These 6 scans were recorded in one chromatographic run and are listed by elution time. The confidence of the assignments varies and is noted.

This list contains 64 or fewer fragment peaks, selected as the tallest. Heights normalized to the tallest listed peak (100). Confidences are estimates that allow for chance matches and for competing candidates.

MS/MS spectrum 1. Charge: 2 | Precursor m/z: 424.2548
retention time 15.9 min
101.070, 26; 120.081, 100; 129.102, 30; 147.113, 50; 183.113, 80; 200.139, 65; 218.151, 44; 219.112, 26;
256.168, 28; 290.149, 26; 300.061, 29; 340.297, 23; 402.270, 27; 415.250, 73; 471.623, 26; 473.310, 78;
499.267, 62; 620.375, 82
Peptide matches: {"QVFAAIAK": "probable"}
Elemental formula: C40H66N10O10
Error: -1.5 ppm
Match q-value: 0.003
Taxon: Eubacterium maltosivorans
Order not fixed by the main ion series: Q1-V2, A5-I6
Peak assignments:
a1 101.070
Imm-F 120.081
y1-H2O 129.102
y1 147.113
a2 200.139
y2 218.151
int(FA) 219.112
int(AAI) 256.168
int(FAA) 290.149
y4 402.270
precursor-H2O^2 415.250
y5 473.310
b5-H2O 499.267
y6 620.375

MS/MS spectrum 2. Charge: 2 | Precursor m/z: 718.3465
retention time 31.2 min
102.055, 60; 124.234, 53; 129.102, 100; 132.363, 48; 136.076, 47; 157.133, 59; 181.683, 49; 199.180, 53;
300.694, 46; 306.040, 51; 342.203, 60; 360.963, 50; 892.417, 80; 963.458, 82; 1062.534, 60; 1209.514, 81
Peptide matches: {"LLDMAESMEGLAR": "probable"}
Elemental formula: C59H102N16O21S2
Error: -4.3 ppm
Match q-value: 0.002
Taxon: Eubacterium maltosivorans
Order not fixed by the main ion series: E6-R13
Peak assignments:
Imm-E 102.055
a2 199.180
b3 342.203
y8 892.417
y9 963.458
y11 1209.514

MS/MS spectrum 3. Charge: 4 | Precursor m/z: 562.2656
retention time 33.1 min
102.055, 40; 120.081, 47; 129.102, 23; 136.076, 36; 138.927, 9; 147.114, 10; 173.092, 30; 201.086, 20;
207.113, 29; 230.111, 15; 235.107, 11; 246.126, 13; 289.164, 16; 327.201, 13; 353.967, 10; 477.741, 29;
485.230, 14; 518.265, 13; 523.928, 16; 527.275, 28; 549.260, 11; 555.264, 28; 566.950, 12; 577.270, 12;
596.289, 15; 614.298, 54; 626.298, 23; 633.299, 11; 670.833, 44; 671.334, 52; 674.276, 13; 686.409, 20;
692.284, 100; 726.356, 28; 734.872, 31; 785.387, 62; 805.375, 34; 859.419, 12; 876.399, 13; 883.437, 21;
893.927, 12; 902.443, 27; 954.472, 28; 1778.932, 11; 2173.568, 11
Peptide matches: unidentified

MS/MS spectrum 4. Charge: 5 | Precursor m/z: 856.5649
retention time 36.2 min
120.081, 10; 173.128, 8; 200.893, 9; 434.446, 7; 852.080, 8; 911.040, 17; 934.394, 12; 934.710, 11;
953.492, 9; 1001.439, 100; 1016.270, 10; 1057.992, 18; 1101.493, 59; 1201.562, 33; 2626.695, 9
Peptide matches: no peptide assigned

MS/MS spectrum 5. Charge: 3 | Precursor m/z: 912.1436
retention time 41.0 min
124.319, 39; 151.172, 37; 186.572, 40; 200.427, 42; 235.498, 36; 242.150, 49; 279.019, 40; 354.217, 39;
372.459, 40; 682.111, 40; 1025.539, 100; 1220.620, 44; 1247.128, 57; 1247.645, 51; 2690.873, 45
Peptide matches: {"IQNSIEPGAFSEKIWGLDGIQLYR": "uncertain"}
Peak assignments:
b2 242.150
y18^2 1025.539
y10 1220.620
y22^2 1247.128

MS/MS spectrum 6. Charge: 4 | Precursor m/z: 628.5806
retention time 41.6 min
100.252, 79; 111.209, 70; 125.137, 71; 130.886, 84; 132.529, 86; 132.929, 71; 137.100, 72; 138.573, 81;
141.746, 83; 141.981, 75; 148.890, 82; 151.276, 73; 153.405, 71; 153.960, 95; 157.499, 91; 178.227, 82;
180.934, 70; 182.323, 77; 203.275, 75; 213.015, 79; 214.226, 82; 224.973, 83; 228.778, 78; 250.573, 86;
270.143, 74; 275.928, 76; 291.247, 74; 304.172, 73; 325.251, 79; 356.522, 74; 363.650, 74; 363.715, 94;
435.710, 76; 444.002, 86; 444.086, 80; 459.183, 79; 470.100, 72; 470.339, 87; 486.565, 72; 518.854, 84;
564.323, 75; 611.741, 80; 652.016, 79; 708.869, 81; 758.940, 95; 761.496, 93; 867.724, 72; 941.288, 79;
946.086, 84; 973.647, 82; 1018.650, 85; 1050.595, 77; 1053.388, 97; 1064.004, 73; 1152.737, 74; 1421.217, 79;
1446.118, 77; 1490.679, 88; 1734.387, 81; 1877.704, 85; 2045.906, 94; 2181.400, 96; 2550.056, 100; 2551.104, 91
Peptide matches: not identified

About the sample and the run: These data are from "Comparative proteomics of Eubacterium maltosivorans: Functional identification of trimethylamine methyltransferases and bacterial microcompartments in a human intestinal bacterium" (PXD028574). Sample origin: Eubacterium maltosivorans. Cell pellets were sonicated, reduced (DTT), denatured (urea), alkylated (acrylamide), cleaned up by PAC on speedbeads, trypsin-digested overnight; peptides analysed by nanoLC-MS/MS on an Orbitrap Exploris 480. Recorded for this sample: material: cells; medium: basal medium with 2.5 g/L peptone and 2.5 g/L yeast extract; time: late exponential phase. The digest was prepared with trypsin. Acquisition: HCD on Orbitrap Exploris 480.